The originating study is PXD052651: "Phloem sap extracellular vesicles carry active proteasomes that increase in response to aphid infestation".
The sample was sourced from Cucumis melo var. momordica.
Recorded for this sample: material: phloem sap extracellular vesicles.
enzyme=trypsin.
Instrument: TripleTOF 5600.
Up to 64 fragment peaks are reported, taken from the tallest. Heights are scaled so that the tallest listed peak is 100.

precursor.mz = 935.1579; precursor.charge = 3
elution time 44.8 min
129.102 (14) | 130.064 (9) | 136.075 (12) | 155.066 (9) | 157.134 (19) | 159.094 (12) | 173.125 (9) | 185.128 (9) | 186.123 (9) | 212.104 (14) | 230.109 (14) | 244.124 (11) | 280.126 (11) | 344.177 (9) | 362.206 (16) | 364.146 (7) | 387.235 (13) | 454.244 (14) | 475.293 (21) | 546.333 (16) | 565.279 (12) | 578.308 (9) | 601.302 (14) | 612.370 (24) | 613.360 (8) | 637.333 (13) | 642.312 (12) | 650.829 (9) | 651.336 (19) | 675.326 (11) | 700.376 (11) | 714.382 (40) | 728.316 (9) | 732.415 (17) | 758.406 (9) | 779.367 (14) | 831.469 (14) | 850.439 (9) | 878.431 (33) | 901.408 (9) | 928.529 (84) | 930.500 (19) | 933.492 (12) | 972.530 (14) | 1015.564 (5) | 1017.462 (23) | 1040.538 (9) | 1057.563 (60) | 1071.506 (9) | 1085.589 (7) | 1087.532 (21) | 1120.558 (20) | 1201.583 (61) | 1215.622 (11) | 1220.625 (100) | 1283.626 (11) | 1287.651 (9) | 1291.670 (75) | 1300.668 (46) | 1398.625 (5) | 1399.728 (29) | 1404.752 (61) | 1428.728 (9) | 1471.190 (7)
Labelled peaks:
  1220.63 y11
  928.53 y9
  1291.67 y12
  1404.75 y13
  1201.58 b11
  1057.56 y10
  1300.67 b12
  714.38 y7-H2O
  1399.73 b13
  612.37 b6
  1087.53 b10
  475.29 y5
  1120.56 b20-H2O++
  157.13 a2
  732.42 y7
  362.21 y4
  546.33 y6
  454.24 int. PVWA
  129.10 y1-H2O
  972.53 b9
  601.30 b11++
  831.47 y8
  637.33 y12-H2O++
  136.08 Y immonium
  642.31 b12-NH3++
  159.09 W immonium
  1283.63 b12-NH3
  700.38 b13++
  185.13 b2
  186.12 y2-H2O
  1040.54 y10-NH3
  650.83 b12++
Peptide: AIADKISSWDNVVLAYEPVWAIGTGK - almost certain
Modifications: none
Formula: C130H199N31O38
Theoretical neutral mass: 2802.4592 Da
Mass error: -2.6 ppm
Explained intensity: 71%
Bonds covered: 16 of 25
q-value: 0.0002
Taxon: Cucumis melo
Measured neutral mass: 2802.452 Da